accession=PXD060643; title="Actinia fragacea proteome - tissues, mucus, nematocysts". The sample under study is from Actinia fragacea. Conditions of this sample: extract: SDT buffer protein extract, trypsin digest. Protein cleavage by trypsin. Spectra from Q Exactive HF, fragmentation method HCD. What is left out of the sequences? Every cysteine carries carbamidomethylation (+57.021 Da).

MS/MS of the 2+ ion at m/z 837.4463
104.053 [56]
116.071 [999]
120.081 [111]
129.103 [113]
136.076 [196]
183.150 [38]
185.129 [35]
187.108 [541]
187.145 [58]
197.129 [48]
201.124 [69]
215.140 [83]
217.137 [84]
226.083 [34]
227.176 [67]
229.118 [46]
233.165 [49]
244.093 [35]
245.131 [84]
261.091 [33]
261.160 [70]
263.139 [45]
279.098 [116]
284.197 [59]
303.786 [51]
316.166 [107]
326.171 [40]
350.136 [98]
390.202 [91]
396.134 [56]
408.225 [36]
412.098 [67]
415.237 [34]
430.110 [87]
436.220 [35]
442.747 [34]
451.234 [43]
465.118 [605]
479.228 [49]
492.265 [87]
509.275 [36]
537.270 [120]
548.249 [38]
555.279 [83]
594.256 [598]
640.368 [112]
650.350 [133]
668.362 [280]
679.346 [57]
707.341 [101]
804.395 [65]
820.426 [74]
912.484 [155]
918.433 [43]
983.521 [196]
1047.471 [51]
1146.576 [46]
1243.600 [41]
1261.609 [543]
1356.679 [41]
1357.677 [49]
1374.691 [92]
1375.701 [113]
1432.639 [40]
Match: ITEGGPLPFAYDILAP 99%
Monoisotopic mass: 1672.8712 Da; Precursor mass error: +4.1 ppm; Intensity explained: 71%; Bond coverage: 10 of 15; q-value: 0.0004; Precursor neutral mass: 1672.878 Da; Peptide ends: one end was not made by the enzyme; Residues whose order the peaks leave open: I1-T2, E3-P6, P8-F9
Fragment assignments: 116.071 [y1], 187.108 [y2], 215.140 [b2], 555.279 [b6], 668.362 [b7], 912.484 [b9], 983.521 [b10], 1146.576 [b11], 1261.609 [b12], 1374.691 [b13], 197.129 [b2-18], 326.171 [b3-18], 537.270 [b6-18], 650.350 [b7-18], 1243.600 [b12-18], 1356.679 [b13-18], 187.145 [a2], 640.368 [a7], 185.129 [internal LA], 201.124 [internal DI-28], 226.083 [internal EGG-18], 227.176 [internal IL], 229.118 [internal DI], 244.093 [internal EGG], 279.098 [internal YD], 316.166 [internal PFA], 350.136 [internal AYD], 479.228 [internal PFAY], 594.256 [internal PFAYD], 707.341 [internal PFAYDI], 120.081 [Imm-F], 136.076 [Imm-Y], 1357.677 [b13-18 isotope], 1375.701 [b13 isotope]